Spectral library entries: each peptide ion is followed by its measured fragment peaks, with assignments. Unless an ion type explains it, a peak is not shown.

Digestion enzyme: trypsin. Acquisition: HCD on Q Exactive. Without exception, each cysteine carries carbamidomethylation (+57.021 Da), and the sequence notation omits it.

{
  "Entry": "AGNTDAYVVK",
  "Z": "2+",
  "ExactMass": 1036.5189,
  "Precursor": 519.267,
  "mz_values": [72.082, 84.081, 87.056, 101.072, 129.066, 129.103, 130.086, 136.076, 147.113, 243.108, 246.181, 345.250, 350.134, 389.211, 446.234, 446.730, 474.744, 475.237, 508.312, 510.756, 579.345, 694.376, 795.425, 909.463, 949.447, 966.477],
  "intensity_values": [34, 14, 92, 52, 100, 13, 44, 10, 77, 29, 69, 39, 11, 12, 34, 53, 13, 40, 33, 10, 73, 93, 61, 14, 21, 13],
  "annotation": ["V immonium", "K-NH3 immonium", "N immonium", "a2", "b2", "y1-H2O", "y1-NH3", "Y immonium", "y1", "b3", "y2", "y3", "internal-DAY", "y7-H2O(2+)", "y8-H2O(2+)", "y8-NH3(2+)", "y9-H2O(2+)", "y9-NH3(2+)", "y4", "p-NH3(2+)", "y5", "y6", "y7", "y8", "y9-NH3", "y9"]
}
Probability correct: 99%

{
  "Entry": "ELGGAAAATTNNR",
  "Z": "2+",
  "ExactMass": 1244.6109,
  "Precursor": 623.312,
  "mz_values": [86.097, 102.055, 143.118, 171.112, 175.119, 186.088, 215.139, 225.123, 243.134, 257.124, 282.144, 339.166, 400.219, 403.200, 410.203, 428.214, 481.240, 499.251, 504.251, 552.276, 605.303, 676.337, 747.374, 818.411, 889.447, 946.469, 1003.491],
  "intensity_values": [27, 8, 22, 11, 26, 12, 72, 24, 23, 11, 15, 48, 10, 8, 57, 9, 38, 10, 22, 9, 64, 91, 100, 88, 16, 15, 63],
  "annotation": ["L/I immonium", "a1", "internal-LG-CO", "internal-LG", "y1", "internal-GGA", "a2", "b2-H2O", "b2", "internal-GGAA", "b3-H2O", "b4-H2O", "a5", "y3", "b5-H2O", "b5", "b6-H2O", "b6", "y4", "b7-H2O", "y5", "y6", "y7", "y8", "y9", "y10", "y11"]
}
Probability correct: 99%

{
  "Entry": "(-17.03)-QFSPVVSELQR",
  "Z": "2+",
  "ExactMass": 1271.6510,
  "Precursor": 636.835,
  "mz_values": [101.072, 102.055, 120.081, 158.092, 169.134, 175.119, 185.092, 197.129, 207.113, 215.139, 235.108, 243.133, 296.198, 303.177, 346.140, 415.195, 416.262, 425.181, 443.191, 464.267, 514.266, 542.261, 545.304, 632.336, 641.332, 731.405, 830.480, 927.526],
  "intensity_values": [4, 6, 17, 8, 57, 25, 4, 26, 6, 5, 5, 5, 6, 8, 4, 6, 10, 8, 15, 28, 29, 25, 13, 100, 5, 79, 26, 13],
  "annotation": ["Q immonium", "E immonium", "F immonium", "y1-NH3", "internal-PV-CO", "y1", "internal-SP", "internal-PV", "internal-FS-CO", "internal-EL-CO", "internal-FS", "internal-EL", "internal-PVV", "y2", "b3", "a4", "y3", "b4-H2O", "b4", "y8(2+)", "a5", "b5", "y4", "y5", "b6", "y6", "y7", "y8"]
}
Probability correct: 99%